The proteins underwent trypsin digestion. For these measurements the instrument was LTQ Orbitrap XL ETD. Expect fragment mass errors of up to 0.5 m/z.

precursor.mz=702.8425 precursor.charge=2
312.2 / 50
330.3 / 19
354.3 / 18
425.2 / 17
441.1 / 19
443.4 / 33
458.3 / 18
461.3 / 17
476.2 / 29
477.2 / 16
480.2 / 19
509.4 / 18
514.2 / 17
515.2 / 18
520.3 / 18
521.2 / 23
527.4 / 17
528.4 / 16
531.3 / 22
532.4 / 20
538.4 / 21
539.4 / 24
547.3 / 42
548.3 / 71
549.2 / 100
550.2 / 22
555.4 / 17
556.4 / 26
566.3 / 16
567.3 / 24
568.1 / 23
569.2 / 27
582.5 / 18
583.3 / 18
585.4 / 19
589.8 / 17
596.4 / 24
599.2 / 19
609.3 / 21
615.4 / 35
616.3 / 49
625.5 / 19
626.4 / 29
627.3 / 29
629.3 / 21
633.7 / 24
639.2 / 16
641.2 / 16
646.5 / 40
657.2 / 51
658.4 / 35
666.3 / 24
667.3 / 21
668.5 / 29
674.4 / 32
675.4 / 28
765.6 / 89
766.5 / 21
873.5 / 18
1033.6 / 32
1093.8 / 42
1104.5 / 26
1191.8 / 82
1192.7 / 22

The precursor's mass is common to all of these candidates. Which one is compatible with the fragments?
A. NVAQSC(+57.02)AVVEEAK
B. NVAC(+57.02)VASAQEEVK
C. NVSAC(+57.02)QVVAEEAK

Choice C (NVSAC(+57.02)QVVAEEAK). Number of matched b and y ions: 4 for A, 3 for B and 9 for C.

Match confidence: 99%
Explained peaks: y11 1191.8, y5 547.3, y6 646.5, y9 1033.6, y4 476.2, y10 1104.5, y11²⁺ 596.4, y11 iso1 1192.7, y6-NH3 629.3, y3-NH3 330.3, y8 873.5, b4-H2O 354.3, b5-NH3 515.2, y4-H2O 458.3, b5-H2O 514.2